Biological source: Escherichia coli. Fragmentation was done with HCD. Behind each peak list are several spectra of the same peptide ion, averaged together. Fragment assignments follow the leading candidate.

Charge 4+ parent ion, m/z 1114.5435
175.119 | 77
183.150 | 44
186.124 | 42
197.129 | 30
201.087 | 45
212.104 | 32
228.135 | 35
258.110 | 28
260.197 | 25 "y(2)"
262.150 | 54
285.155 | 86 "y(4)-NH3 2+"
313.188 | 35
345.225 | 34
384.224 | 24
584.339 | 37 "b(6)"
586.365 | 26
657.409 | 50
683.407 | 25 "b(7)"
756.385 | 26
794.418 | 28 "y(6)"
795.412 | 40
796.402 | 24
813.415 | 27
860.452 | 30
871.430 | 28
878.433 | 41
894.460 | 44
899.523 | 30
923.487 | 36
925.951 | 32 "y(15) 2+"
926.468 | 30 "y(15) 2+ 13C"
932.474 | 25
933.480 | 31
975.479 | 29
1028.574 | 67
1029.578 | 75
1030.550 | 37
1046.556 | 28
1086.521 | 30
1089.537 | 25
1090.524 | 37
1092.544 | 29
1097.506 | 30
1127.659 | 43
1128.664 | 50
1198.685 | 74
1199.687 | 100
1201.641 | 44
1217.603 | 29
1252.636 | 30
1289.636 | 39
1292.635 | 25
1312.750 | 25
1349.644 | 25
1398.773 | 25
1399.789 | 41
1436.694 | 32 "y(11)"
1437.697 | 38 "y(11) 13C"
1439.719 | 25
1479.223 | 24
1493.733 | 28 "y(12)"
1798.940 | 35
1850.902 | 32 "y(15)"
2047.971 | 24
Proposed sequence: GDKLAVVSTAN(deam)QDSPLMGEAISGASGFPIM(ox)GLDVWEHAYYLK
Estimated probability: 60%